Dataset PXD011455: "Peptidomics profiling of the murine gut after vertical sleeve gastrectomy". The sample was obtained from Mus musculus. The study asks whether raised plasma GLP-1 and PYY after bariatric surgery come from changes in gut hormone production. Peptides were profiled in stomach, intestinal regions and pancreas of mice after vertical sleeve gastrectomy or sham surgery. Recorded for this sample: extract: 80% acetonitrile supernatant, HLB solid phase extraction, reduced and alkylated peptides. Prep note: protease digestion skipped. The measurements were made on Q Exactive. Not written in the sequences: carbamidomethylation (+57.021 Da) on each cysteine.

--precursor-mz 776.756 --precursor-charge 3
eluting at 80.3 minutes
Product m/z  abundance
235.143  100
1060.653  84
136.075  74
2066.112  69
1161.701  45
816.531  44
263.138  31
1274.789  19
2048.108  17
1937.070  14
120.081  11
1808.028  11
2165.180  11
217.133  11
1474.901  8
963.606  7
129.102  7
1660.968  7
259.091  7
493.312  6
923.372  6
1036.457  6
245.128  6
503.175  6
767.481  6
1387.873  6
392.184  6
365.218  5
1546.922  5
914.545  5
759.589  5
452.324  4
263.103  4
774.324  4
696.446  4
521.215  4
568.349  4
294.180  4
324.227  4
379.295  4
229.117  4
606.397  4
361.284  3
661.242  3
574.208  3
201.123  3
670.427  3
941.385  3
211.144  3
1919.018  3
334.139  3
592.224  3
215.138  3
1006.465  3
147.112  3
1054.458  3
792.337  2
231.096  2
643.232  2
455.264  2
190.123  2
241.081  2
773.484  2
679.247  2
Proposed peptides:
* YVEEFDASLLTPFPLLKAFK (99%)
PTMs: none | Bond coverage: 17 of 19 | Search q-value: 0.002 | Measured neutral mass: 2327.246 Da
Identified fragments:
120.081	imm. F
129.102	y1-18
136.075	imm. Y
147.112	y1
201.123	internal-SL
211.144	internal-PL
215.138	internal-LT
229.117	internal-VE
231.096	internal-EE-28
235.143	a2
241.081	internal-EE-18
245.128	b2-18
259.091	internal-EE
263.103	internal-FD
263.138	b2
294.180	y2
324.227	internal-PLL
334.139	internal-FDA
365.218	y3
392.184	b3
452.324	internal-PLLK
455.264	internal-PFPL
493.312	y4
568.349	internal-PFPLL
606.397	y5
670.427	internal-PLLKAF
696.446	internal-PFPLLK
816.531	y7
923.372	b8-18
941.385	b8
963.606	y8
1036.457	b9-18
1060.653	y9
1161.701	y10
1274.789	y11
1387.873	y12
1474.901	y13
1660.968	y15
1808.028	y16
1937.070	y17
2048.108	y18-18
2066.112	y18
2165.180	y19